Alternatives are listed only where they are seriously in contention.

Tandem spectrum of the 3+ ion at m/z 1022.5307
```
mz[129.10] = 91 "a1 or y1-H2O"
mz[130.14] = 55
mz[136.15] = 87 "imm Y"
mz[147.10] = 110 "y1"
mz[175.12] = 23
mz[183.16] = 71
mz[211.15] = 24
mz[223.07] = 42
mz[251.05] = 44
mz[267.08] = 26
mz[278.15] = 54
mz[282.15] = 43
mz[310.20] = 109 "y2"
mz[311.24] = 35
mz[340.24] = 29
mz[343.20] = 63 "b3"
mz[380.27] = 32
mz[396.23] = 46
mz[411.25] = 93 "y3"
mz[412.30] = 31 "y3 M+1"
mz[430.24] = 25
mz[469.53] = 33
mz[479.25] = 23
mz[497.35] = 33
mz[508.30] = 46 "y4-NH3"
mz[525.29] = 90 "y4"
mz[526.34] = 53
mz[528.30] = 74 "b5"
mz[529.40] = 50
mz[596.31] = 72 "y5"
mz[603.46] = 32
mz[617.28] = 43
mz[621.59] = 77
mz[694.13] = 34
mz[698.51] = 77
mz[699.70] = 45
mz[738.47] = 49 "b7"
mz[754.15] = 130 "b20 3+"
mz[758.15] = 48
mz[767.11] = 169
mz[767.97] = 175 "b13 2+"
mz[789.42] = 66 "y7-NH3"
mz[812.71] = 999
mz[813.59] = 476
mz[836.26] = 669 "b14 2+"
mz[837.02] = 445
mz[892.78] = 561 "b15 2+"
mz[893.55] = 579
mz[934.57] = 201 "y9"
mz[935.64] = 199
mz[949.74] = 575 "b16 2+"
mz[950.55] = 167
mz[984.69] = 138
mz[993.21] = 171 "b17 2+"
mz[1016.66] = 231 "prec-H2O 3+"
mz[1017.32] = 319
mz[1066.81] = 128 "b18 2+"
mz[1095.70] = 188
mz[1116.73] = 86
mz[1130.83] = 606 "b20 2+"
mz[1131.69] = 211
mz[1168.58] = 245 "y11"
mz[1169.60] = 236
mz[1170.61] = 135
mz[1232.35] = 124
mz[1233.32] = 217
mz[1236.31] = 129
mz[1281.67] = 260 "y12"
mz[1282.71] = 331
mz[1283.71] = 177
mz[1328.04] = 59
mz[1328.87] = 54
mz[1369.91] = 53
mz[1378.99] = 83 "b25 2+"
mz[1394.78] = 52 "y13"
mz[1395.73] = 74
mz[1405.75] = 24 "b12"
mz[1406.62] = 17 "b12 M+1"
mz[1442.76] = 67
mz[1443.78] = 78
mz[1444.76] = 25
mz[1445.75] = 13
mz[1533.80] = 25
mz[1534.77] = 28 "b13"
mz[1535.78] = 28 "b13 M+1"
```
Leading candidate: RGEGKPLEVFQ(deam)YEHILSFGAPLANTYK (confidence 0.85); else something else (confidence 0.15)
PTMs: deamidation on Q11
Error: +1.5 ppm
Intensity explained: 43%
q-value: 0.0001
Protein match: Unconventional myosin-X (Myo10, F8VQB6)
Residues: 1989-2015
Observed mass: 3064.570 Da

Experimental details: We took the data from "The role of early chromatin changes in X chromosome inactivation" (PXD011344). The sample was sourced from Mus musculus. Conditions of this sample: strain: TX1072 female embryonic stem cell line or derived clone; material: embryonic stem cell nuclear extract; extract: anti-FLAG immunoprecipitation, on-bead digest. Peptides were produced with trypsin as the protease. Fragmentation was carried out by HCD, with Orbitrap Fusion as the instrument. Fragment tolerance: 0.5 m/z.